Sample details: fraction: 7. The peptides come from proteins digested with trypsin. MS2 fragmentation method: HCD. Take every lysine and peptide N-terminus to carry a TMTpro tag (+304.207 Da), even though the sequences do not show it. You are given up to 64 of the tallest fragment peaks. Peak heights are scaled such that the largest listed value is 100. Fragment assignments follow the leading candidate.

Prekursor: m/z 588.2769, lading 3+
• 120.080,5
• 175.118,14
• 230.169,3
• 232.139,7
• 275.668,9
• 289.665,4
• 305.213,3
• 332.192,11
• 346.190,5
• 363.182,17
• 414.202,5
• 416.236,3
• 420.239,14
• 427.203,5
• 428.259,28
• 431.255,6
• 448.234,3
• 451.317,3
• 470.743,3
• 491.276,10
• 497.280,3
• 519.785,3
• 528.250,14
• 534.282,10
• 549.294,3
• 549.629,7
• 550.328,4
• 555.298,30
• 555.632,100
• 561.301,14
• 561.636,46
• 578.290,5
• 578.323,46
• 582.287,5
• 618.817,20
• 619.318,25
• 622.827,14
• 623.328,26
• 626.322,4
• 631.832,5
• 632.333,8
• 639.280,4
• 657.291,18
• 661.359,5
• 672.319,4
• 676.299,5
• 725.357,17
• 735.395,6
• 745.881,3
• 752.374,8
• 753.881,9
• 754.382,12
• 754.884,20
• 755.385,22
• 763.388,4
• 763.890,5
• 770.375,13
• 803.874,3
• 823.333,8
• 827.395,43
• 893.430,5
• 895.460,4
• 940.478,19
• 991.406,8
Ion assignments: {"175.118": "y1", "427.203": "y3", "528.250": "y4", "657.291": "y5", "770.375": "y6", "827.395": "y7", "414.202": "y7++", "940.478": "y8", "470.743": "y8++", "676.299": "b3", "823.333": "b4", "639.280": "y5-H2O", "431.255": "b2-H3PO4", "578.323": "b3-H3PO4", "725.357": "b4-H3PO4", "895.460": "b6-H3PO4", "120.080": "immonium F", "305.213": "intact tag"}
Proposed sequence: GS[Phospho]FM[Oxidation]LGLETHDR
Chance of being right: 0.95
Precursor mass error: +0.4 ppm | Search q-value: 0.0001 | Order not shown by the fragments: G1-F3, H10-D11